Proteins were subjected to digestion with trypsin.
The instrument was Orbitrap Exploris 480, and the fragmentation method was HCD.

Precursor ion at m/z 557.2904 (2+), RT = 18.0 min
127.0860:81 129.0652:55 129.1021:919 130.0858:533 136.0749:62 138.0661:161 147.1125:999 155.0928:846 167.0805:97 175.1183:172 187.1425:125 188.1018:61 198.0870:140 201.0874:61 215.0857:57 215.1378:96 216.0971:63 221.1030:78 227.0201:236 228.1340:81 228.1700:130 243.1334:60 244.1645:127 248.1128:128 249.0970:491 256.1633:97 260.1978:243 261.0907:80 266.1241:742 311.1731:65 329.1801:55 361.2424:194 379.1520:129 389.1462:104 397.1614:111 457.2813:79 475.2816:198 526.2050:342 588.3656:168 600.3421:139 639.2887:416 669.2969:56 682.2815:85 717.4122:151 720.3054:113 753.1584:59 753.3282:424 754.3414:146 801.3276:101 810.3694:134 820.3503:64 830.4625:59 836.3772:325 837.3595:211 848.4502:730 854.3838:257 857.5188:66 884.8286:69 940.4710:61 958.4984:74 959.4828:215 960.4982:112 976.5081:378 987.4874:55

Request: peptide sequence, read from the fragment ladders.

Precursor neutral mass is 1112.566 Da (m/z 557.2904, charge state 2+).

The y-ion series, read from the C-terminus, with a start of 19.018 (water plus a proton):
y1 147.1125: +128.0947 = K
y2 260.1978: +113.0853 = L/I
y3 361.2424: +101.0446 = T
y4 475.2816: +114.0392 = N
y5 588.3656: +113.0840 = L/I
y6 717.4122: +129.0466 = E
y7 848.4502: +131.0380 = M
y8 976.5081: +128.0579 = Q
Taking the last y ion from MH+ leaves 137.07 = H

b ions, from the N-terminus, starting at a proton (1.007):
b2 266.1241: +265.1168 = a gap (could be H + Q, in either order)
b3 397.1614: +131.0373 = M
b4 526.2050: +129.0436 = E
b5 639.2887: +113.0837 = L/I
b6 753.3282: +114.0395 = N
b7 854.3838: +101.0556 = T
End of the b ladder to MH+ - H2O: 241.18 = a gap (could be K + L/I, in either order)

The matching peptide is HQMELNTLK; 1112.565 Da is its calculated mass. The steps do not tell L from I, so the letters chosen there are not shown by the ladders.

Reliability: firm
Peaks accounted for: [(129.1021, "y1-H2O"), (130.0858, "y1-NH3"), (147.1125, "y1"), (187.1425, "int(TL-CO)"), (188.1018, "int(NT-CO)"), (198.0870, "int(NT-H2O)"), (215.1378, "int(TL)"), (216.0971, "int(NT)"), (228.1340, "int(LN)"), (243.1334, "int(EL)"), (248.1128, "b2-H2O"), (249.0970, "b2-NH3"), (260.1978, "y2"), (261.0907, "int(ME)"), (266.1241, "b2"), (329.1801, "int(LNT)"), (361.2424, "y3"), (379.1520, "b3-H2O"), (389.1462, "int(QME)"), (397.1614, "b3"), (457.2813, "y4-H2O"), (475.2816, "y4"), (526.2050, "b4"), (588.3656, "y5"), (639.2887, "b5"), (717.4122, "y6"), (753.3282, "b6"), (836.3772, "b7-H2O"), (837.3595, "b7-NH3"), (848.4502, "y7"), (854.3838, "b7"), (958.4984, "y8-H2O"), (959.4828, "y8-NH3"), (976.5081, "y8")]